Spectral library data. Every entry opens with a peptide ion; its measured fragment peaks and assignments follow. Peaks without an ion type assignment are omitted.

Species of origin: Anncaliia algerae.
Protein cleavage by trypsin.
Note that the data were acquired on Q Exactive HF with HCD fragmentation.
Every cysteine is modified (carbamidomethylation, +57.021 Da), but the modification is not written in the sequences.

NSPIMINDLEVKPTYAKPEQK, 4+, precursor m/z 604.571
101.071: 8 = Q immonium; 102.055: 9 = E immonium; 129.102: 100 = y1-H2O; 130.086: 15 = y1-NH3; 136.076: 25 = Y immonium; 147.113: 26 = y1; 174.087: 51 = a2; 202.081: 31 = b2;
257.159: 9 = y2-H2O; 258.144: 15 = y2-NH3; 275.171: 10 = y2; 282.105: 5 = b3-NH3; 342.185: 12 = y6-NH3 2+; 343.160: 8 = internal IND; 464.251: 7 = internal TYAK; 472.205: 7 = internal NDLE;
501.267: 38 = y4; 525.243: 10 = b5-H2O; 531.285: 24 = y9 2+; 554.301: 9 = y19 4+; 554.553: 7 = y19 4+ isotope; 625.005: 7 = y16 3+; 684.336: 8 = internal PIMIND; 700.391: 8 = y6;
709.387: 11 = y12 2+; 753.371: 7 = b7-NH3; 765.934: 8 = y13 2+; 880.465: 30 = y15 2+; 928.480: 7 = y16-NH3 2+; 937.001: 15 = y16 2+; 1002.528: 10 = y17 2+; 1061.581: 30 = y9;
1189.663: 6 = y10
Chance of being right: 99%

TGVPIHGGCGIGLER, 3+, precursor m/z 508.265
110.072: 74 = H immonium; 131.082: 11 = a2; 159.076: 59 = b2; 175.119: 56 = y1; 228.134: 13 = internal GIG; 258.145: 18 = b3; 294.183: 16 = y5 2+; 474.266: 40 = y4;
528.255: 100 = y10 2+; 633.324: 32 = y12 2+; 861.431: 11 = y8; 918.438: 51 = y9; 1055.507: 18 = y10
Chance of being right: 99%

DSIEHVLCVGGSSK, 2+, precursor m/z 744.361
110.071: 51 = H immonium; 129.102: 34 = y1-H2O; 130.087: 15 = y1-NH3; 147.113: 22 = y1; 173.129: 3 = internal SI-CO; 175.071: 7 = a2; 201.123: 4 = internal SI; 202.083: 2 = internal GGS;
203.065: 15 = b2; 209.140: 13 = internal HV-CO; 215.139: 4 = internal IE-CO; 216.134: 7 = y2-H2O; 234.145: 24 = y2; 237.135: 16 = internal HV; 243.134: 9 = internal IE; 249.098: 13 = internal EH-H2O;
267.108: 18 = internal EH; 288.154: 6 = a3; 298.139: 39 = b3-H2O; 303.168: 3 = y3-H2O; 316.150: 10 = b3; 321.175: 15 = y3; 348.163: 4 = internal EHV-H2O; 360.187: 4 = y4-H2O;
366.178: 12 = internal EHV; 373.191: 4 = internal VLC; 378.196: 13 = y4; 417.209: 5 = y5-H2O; 435.220: 49 = y5; 445.191: 7 = b4; 467.225: 6 = internal SIEH; 522.268: 48 = y10 2+;
534.288: 24 = y6; 554.256: 25 = a5; 564.242: 6 = b5-H2O; 577.787: 14 = y11-H2O 2+; 582.251: 49 = b5; 586.790: 15 = y11 2+; 643.330: 8 = y12 2+; 653.326: 10 = a6;
663.312: 9 = b6-H2O; 676.307: 5 = y7-H2O; 681.320: 48 = b6; 686.846: 11 = y13 2+; 694.318: 39 = y7; 735.348: 18 = parent-H2O 2+; 789.382: 5 = y8-H2O; 794.401: 19 = b7;
807.401: 100 = y8; 906.468: 56 = y9; 954.433: 11 = b8; 1025.503: 6 = a9; 1043.529: 43 = y10; 1053.492: 9 = b9; 1154.562: 4 = y11-H2O; 1172.575: 17 = y11
Chance of being right: 99%

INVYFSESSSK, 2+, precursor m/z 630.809
102.055: 38 = E immonium; 120.081: 21 = F immonium; 129.103: 35 = y1-H2O; 130.086: 9 = y1-NH3; 136.076: 49 = Y immonium; 147.113: 22 = y1; 200.139: 56 = a2; 211.108: 18 = b2-NH3;
228.135: 100 = b2; 327.204: 18 = b3; 391.186: 69 = y4-NH3; 408.208: 16 = y4; 537.247: 9 = y5; 607.253: 9 = y6-NH3; 624.283: 25 = y6; 771.349: 22 = y7;
934.420: 36 = y8; 1033.482: 17 = y9
Chance of being right: 99%